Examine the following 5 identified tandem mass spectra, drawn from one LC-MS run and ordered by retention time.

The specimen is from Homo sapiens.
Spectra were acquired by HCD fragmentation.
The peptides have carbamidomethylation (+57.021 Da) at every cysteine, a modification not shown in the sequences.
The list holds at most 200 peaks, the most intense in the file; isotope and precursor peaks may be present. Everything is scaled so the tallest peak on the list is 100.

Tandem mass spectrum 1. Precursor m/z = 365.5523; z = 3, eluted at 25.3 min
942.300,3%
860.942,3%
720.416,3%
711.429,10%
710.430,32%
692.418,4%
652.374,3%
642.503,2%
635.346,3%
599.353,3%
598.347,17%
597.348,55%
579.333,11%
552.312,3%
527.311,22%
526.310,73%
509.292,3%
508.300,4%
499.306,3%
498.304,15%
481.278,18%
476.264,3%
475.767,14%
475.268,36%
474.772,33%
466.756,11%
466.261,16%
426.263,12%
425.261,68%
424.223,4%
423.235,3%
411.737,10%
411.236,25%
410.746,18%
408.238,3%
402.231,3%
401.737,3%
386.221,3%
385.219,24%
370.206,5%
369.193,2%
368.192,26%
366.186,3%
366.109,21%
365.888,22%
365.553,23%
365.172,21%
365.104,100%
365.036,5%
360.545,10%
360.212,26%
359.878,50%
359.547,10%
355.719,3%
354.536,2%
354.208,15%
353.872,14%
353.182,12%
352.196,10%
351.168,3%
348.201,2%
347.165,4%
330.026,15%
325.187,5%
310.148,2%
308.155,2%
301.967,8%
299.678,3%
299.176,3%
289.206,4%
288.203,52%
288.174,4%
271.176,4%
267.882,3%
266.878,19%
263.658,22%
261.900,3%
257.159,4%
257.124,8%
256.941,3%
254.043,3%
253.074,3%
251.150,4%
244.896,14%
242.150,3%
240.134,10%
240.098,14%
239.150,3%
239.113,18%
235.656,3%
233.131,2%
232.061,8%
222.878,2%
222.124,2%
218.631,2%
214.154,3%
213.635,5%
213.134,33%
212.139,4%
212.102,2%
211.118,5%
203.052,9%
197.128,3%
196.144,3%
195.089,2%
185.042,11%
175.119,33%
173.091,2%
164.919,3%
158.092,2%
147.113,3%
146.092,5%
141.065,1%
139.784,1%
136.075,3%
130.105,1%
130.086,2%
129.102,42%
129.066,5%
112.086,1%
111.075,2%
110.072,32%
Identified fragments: 110.072 (imm(H)), 111.075 (imm(H) isotope), 112.086 (imm(R-17)), 158.092 (y1-17), 173.091 (int(AT)), 175.119 (y1), 211.118 (int(TH-28)), 213.134 (y3^2+), 213.635 (y3^2+ isotope), 214.154 (int(QL-28)), 239.113 (int(TH)), 239.150 (b2-18), 240.134 (b2-17), 242.150 (int(QL)), 251.150 (int(HL)), 257.124 (int(QQ)), 257.159 (b2), 263.658 (y4^2+), 271.176 (y2-17), 288.203 (y2), 289.206 (y2 isotope), 299.176 (y5^2+), 310.148 (int(ATH)), 352.196 (int(THL)), 355.719 (y6^2+), 359.547 (precursor-18^3+), 359.878 (precursor-17^3+), 360.212 (precursor-17^3+ isotope), 360.545 (precursor-17^3+ 2nd isotope), 365.553 (precursor^3+), 365.888 (precursor^3+ isotope), 368.192 (b3-17), 369.193 (b3-17 isotope), 370.206 (int(QQL)), 385.219 (b3), 386.221 (b3 isotope), 408.238 (y3-17), 410.746 (y7-18^2+), 411.236 (y7-17^2+), 411.737 (y7-17^2+ isotope), 423.235 (int(LATH)), 425.261 (y3), 426.263 (y3 isotope), 474.772 (y8-18^2+), 475.268 (y8-17^2+), 475.767 (y8-17^2+ isotope), 481.278 (b4-17), 498.304 (b4), 499.306 (b4 isotope), 508.300 (y4-18), 526.310 (y4), 527.311 (y4 isotope), 552.312 (b5-17), 579.333 (y5-18), 597.348 (y5), 598.347 (y5 isotope), 599.353 (y5 2nd isotope), 652.374 (b6-18), 692.418 (y6-18), 710.430 (y6), 711.429 (y6 isotope)
Peptide call: KQQLATHLR
Probability correct: 0.99

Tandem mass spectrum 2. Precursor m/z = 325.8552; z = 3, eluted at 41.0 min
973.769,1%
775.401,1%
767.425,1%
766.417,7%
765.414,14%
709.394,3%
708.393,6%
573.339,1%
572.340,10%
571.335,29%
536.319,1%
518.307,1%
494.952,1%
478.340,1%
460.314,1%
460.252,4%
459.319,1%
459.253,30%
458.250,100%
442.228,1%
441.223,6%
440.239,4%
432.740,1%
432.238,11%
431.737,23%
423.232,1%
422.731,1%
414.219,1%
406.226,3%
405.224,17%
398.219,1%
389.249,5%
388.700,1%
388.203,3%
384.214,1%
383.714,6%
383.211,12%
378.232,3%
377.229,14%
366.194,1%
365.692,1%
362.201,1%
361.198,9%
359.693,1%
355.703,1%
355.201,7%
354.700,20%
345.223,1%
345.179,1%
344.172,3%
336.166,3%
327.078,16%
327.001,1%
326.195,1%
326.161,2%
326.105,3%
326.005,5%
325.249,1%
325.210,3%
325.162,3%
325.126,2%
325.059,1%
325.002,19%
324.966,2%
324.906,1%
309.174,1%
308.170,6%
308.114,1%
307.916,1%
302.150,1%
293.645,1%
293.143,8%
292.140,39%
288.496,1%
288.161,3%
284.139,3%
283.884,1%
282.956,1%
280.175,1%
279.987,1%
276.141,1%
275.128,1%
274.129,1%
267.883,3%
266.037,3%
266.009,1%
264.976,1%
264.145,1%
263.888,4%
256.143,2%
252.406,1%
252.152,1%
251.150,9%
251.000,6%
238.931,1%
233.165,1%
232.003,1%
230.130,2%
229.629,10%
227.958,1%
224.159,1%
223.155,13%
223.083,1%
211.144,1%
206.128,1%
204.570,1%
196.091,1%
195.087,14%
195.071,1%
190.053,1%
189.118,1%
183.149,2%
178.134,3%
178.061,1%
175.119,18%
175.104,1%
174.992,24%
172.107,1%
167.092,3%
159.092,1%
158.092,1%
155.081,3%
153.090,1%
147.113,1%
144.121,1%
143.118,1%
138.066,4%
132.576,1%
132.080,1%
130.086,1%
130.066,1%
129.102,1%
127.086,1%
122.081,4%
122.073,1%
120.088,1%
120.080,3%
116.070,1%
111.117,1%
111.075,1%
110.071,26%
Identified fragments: 110.071 (imm(H)), 111.075 (imm(H) isotope), 127.086 (int(PG-28)), 155.081 (int(PG)), 158.092 (y1-17), 159.092 (imm(W)), 167.092 (int(GH-28)), 175.119 (y1), 183.149 (a2), 195.087 (int(GH)), 196.091 (int(GH) isotope), 211.144 (b2), 223.155 (int(HI-28)), 224.159 (int(HI-28) isotope), 229.629 (y3^2+), 230.130 (y3^2+ isotope), 251.150 (int(HI)), 252.152 (int(HI) isotope), 256.143 (int(PW-28)), 284.139 (int(PW)), 288.161 (y7^3+), 288.496 (y7^3+ isotope), 292.140 (int(PGH)), 293.143 (int(PGH) isotope), 308.170 (int(GHI)), 309.174 (int(GHI) isotope), 344.172 (y2-17), 345.179 (y2-17 isotope), 354.700 (y5^2+), 355.201 (y5^2+ isotope), 355.703 (y5^2+ 2nd isotope), 361.198 (y2), 362.201 (y2 isotope), 377.229 (a4), 378.232 (a4 isotope), 383.211 (y6^2+), 383.714 (y6^2+ isotope), 384.214 (y6^2+ 2nd isotope), 405.224 (b4), 406.226 (b4 isotope), 431.737 (y7^2+), 432.238 (y7^2+ isotope), 432.740 (y7^2+ 2nd isotope), 440.239 (y3-18), 441.223 (y3-17), 442.228 (y3-17 isotope), 458.250 (y3), 459.253 (y3 isotope), 460.252 (y3 2nd isotope), 518.307 (b5), 571.335 (y4), 572.340 (y4 isotope), 573.339 (y4 2nd isotope), 708.393 (y5), 709.394 (y5 isotope), 765.414 (y6), 766.417 (y6 isotope), 767.425 (y6 2nd isotope)
Peptide call: LPGHIPWR
Probability correct: 0.99

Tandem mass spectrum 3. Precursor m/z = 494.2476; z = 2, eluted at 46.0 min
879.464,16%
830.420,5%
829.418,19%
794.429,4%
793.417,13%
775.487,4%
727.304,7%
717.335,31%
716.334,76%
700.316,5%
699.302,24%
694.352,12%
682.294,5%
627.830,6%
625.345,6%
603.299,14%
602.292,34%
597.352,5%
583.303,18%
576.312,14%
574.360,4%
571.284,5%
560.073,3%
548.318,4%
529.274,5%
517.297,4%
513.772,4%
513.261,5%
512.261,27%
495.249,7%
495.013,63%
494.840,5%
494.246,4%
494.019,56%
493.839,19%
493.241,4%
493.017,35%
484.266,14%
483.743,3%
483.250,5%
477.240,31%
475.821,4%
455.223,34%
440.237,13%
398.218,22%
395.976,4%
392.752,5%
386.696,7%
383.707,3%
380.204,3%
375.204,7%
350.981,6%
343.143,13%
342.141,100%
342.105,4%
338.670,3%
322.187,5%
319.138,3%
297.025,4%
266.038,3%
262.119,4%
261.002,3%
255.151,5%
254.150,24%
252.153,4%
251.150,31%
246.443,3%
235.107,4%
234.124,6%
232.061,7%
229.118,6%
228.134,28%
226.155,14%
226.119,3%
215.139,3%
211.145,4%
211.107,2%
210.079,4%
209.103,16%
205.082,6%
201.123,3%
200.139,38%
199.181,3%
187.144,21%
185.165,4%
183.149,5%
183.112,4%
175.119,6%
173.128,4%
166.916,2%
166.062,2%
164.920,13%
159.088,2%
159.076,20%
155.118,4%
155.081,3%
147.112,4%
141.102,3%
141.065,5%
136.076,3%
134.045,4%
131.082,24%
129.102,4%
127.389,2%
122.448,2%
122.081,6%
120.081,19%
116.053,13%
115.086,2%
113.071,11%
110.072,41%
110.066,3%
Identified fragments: 110.072 (imm(H)), 120.081 (imm(F)), 131.082 (a2), 134.045 (y1), 141.065 (b2-18), 159.076 (b2), 187.144 (int(TI-28)), 200.139 (int(IN-28)), 205.082 (y2), 209.103 (int(HA)), 215.139 (int(TI)), 228.134 (int(IN)), 234.124 (int(NF-28)), 251.150 (int(LH)), 252.153 (int(LH) isotope), 254.150 (b3-18), 255.151 (b3-18 isotope), 262.119 (int(NF)), 322.187 (int(LHA)), 342.141 (y3), 343.143 (y3 isotope), 375.204 (int(INF)), 398.218 (int(FLH)), 455.223 (y4), 494.246 (precursor^2+), 512.261 (int(NFLH)), 513.261 (int(NFLH) isotope), 602.292 (y5), 603.299 (y5 isotope), 699.302 (y6-17), 716.334 (y6), 717.335 (y6 isotope), 829.418 (y7), 830.420 (y7 isotope)
Peptide call: GTINFLHAD
Probability correct: 0.99

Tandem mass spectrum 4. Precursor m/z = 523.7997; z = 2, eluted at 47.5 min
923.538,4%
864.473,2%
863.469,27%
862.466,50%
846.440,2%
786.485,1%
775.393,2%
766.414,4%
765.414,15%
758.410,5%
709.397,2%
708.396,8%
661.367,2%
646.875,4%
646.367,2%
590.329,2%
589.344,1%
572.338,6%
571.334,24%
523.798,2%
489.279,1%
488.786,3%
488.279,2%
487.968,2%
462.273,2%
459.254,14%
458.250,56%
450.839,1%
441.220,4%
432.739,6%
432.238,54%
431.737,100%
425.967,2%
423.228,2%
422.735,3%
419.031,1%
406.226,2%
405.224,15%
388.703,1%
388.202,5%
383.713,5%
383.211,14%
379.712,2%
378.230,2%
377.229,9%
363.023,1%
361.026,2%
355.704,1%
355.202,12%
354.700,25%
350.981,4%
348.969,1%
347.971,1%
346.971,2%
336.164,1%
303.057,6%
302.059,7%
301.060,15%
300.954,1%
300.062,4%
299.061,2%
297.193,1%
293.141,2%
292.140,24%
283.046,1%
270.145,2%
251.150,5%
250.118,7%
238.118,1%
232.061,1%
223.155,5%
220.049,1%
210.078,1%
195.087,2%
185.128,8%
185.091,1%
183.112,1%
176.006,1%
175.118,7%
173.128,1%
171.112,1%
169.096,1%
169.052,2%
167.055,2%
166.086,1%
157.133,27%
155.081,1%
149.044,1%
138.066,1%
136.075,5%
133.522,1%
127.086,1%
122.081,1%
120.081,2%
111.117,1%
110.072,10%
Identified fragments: 110.072 (imm(H)), 127.086 (int(PG-28)), 155.081 (int(PG)), 157.133 (a2), 175.118 (y1), 185.128 (b2), 195.087 (int(GH)), 223.155 (int(HI-28)), 251.150 (int(HI)), 292.140 (int(PGH)), 293.141 (int(PGH) isotope), 354.700 (y5^2+), 355.202 (y5^2+ isotope), 355.704 (y5^2+ 2nd isotope), 383.211 (y6^2+), 383.713 (y6^2+ isotope), 405.224 (int(LPGH)), 406.226 (int(LPGH) isotope), 423.228 (y7-17^2+), 431.737 (y7^2+), 432.238 (y7^2+ isotope), 432.739 (y7^2+ 2nd isotope), 441.220 (y3-17), 458.250 (y3), 459.254 (y3 isotope), 488.279 (y8^2+), 523.798 (precursor^2+), 571.334 (y4), 572.338 (y4 isotope), 589.344 (b6), 708.396 (y5), 709.397 (y5 isotope), 765.414 (y6), 766.414 (y6 isotope), 862.466 (y7), 863.469 (y7 isotope), 864.473 (y7 2nd isotope)
Peptide call: ALPGHIPWR
Probability correct: 0.99

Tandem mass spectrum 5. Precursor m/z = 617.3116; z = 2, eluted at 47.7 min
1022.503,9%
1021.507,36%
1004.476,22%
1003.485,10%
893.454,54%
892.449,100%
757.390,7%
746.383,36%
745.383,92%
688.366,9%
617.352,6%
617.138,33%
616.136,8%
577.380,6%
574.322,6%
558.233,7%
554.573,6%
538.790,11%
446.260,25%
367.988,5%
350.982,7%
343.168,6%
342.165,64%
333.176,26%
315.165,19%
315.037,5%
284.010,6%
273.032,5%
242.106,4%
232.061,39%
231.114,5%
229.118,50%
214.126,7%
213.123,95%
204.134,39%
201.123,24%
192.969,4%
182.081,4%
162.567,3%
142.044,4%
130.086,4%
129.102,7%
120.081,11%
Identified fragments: 120.081 (imm(F)), 129.102 (y1-18), 130.086 (y1-17), 201.123 (int(VE-28)), 204.134 (y2), 213.123 (b2), 214.126 (b2 isotope), 229.118 (int(VE)), 315.165 (y3-18), 333.176 (y3), 342.165 (b3), 343.168 (b3 isotope), 446.260 (y4), 574.322 (y5), 688.366 (y6), 745.383 (y7), 746.383 (y7 isotope), 892.449 (y8), 893.454 (y8 isotope), 1003.485 (y9-18), 1004.476 (y9-17)
Peptide call: (ac)-AVEFGNQLEGK
Probability correct: 0.99